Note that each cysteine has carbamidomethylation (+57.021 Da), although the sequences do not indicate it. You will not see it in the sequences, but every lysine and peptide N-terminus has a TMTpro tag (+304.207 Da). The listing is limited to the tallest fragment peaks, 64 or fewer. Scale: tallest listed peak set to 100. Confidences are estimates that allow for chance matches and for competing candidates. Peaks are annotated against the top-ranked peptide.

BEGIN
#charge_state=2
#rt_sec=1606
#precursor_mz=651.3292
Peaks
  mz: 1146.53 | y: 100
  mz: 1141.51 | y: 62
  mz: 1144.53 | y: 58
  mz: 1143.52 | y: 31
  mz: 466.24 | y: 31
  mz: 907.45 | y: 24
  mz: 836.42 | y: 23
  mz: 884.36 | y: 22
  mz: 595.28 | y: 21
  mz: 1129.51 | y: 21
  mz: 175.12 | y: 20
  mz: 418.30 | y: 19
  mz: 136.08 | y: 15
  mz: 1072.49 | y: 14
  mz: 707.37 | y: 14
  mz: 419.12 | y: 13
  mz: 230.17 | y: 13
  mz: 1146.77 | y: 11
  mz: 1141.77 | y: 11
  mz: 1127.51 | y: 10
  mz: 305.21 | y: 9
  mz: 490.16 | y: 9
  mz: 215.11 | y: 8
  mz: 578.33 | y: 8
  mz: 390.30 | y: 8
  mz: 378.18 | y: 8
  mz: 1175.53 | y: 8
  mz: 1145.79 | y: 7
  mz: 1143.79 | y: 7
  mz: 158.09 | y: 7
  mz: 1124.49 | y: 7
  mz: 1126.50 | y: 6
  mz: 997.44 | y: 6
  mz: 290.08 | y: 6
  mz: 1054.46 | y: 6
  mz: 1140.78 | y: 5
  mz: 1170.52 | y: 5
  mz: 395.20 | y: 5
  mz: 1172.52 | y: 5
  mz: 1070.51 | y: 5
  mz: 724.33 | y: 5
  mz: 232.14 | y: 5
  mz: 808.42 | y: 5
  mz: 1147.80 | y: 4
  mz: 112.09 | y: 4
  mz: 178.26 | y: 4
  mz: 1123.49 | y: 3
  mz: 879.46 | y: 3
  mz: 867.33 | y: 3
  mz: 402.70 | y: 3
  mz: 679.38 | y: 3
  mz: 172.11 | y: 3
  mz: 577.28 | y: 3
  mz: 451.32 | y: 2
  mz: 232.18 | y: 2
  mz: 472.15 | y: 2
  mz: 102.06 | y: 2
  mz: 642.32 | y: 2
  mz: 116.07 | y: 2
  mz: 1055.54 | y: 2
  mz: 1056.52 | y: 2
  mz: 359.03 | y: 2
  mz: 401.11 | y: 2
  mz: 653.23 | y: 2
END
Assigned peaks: 466.24 [y4], 907.45 [b5], 836.42 [b4], 884.36 [y7], 595.28 [y5], 175.12 [y1], 418.30 [b1], 136.08 [imm(Y)], 707.37 [b3], 419.12 [internal CEE], 305.21 [whole tag], 490.16 [internal CEEA], 215.11 [y2-17], 578.33 [b2], 390.30 [a1], 378.18 [y3-17], 158.09 [y1-17], 395.20 [y3], 724.33 [y6], 232.14 [y2], 808.42 [a4], 112.09 [imm(R-17)], 879.46 [a5], 867.33 [y7-17], 679.38 [a3], 577.28 [y5-18], 102.06 [imm(E)], 642.32 [p-18(2+)], 401.11 [internal CEE-18]
Sequence: ICEEAYGR
Reliability: 99%
PTMs: only the fixed ones | Elemental formula: C49[13C]7H89N13[15N]2O18S | Monoisotopic mass: 1300.6406 Da | Share of listed intensity explained: 41% | Residues whose order the peaks leave open: none

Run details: The sample was sourced from Mus musculus. Sample details: material: heart. Digestion protease: trypsin. Data were collected with HCD fragmentation on Orbitrap Fusion Lumos.